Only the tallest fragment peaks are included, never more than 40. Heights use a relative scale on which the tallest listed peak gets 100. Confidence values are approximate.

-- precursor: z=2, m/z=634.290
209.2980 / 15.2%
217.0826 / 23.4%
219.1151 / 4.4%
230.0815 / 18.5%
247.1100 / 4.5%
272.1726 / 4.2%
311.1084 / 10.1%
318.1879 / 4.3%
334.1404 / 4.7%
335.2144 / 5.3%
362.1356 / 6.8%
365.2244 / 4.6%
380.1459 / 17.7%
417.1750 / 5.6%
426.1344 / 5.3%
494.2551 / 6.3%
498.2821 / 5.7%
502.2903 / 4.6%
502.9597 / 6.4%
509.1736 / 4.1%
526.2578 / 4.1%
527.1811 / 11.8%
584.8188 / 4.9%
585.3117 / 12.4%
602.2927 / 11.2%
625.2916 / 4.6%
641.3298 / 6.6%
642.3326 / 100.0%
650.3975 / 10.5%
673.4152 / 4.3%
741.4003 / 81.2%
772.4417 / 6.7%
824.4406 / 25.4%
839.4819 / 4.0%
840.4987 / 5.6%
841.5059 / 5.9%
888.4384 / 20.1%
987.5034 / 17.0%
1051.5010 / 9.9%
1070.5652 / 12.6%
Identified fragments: [(335.2144, "y3 +GPR(+6)"), (498.2821, "y4 +Y"), (585.3117, "y5 +S"), (642.3326, "y6 +G"), (741.4003, "y7 +V"), (888.4384, "y8 +M(ox)"), (1051.5010, "y9 +Y"), (526.2578, "y9²⁺"), (217.0826, "b2 +TD"), (380.1459, "b3 +Y"), (527.1811, "b4 +M(ox)"), (318.1879, "y3-NH3"), (824.4406, "y8-CH4SO"), (987.5034, "y9-CH4SO"), (494.2551, "y9-CH4SO²⁺"), (362.1356, "b3-H2O"), (509.1736, "b4-H2O"), (602.2927, "precursor-CH4SO²⁺"), (625.2916, "precursor-H2O²⁺"), (219.1151, "int. M(ox)V-CO"), (247.1100, "int. M(ox)V"), (311.1084, "int. YM(ox)"), (426.1344, "int. DYM(ox)")]
Candidate peptides:
- TDYM(ox)VGSYGPR(+6) - confident
Modifications: oxidation on M4 and a heavy SILAC label on R11
Chemical formula: C48[13C]6H80N14O19S
Bonds covered: 7 of 10
Protein match: Rho GDP-dissociation inhibitor 1 (ARHGDIA, P52565)
Protein positions: 142-152
Species: Homo sapiens
Observed mass: 1266.565 Da
Residues the ladder does not order: T1-D2, G9-R11

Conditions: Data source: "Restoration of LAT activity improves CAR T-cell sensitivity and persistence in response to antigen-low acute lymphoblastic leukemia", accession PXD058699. Material from Homo sapiens was analysed. The peptides come from proteins digested with trypsin. The mass spectrometer used for acquisition was Q Exactive HF-X. Charge deconvolution was applied to those fragments whose charge was readable.